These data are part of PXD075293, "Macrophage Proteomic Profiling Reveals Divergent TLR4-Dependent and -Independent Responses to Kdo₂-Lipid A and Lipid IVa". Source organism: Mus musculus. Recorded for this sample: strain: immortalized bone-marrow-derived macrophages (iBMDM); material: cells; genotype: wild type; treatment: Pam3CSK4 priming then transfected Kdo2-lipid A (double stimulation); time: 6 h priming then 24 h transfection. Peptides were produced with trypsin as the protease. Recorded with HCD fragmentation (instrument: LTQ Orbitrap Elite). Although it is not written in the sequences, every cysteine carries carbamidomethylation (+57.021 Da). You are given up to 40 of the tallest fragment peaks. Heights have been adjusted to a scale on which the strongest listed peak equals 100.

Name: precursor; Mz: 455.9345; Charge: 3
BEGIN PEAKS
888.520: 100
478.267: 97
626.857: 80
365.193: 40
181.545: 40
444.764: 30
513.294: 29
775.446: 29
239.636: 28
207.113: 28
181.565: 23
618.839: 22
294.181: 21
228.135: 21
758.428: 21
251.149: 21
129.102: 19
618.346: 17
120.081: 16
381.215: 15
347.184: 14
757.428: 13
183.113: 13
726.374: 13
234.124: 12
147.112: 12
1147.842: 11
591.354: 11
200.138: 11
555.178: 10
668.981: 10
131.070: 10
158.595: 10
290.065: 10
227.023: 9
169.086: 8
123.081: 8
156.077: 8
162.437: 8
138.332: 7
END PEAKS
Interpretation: LNIHPSLLPSFK, probability 99%
PTMs: none | Chemical formula: C65H104N16O16 | Theoretical neutral mass: 1364.7816 Da | Backbone bonds with an ion: 8 of 11 | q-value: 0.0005 | Protein: Trifunctional purine biosynthetic protein adenosine-3 (Gart, Q64737) | Observed mass: 1364.782 Da
Peaks accounted for:
- Imm-F, 120.081
- y1-18, 129.102
- y1, 147.112
- a2, 200.138
- b2, 228.135
- y4^2, 239.636
- internal IH, 251.149
- y2, 294.181
- internal NIH, 365.193
- y3, 381.215
- b8^2, 444.764
- y4, 478.267
- y9^2, 513.294
- y5, 591.354
- y11-17^2, 618.346
- y11^2, 626.857
- b7-18, 757.428
- b7-17, 758.428
- b7, 775.446
- b8, 888.520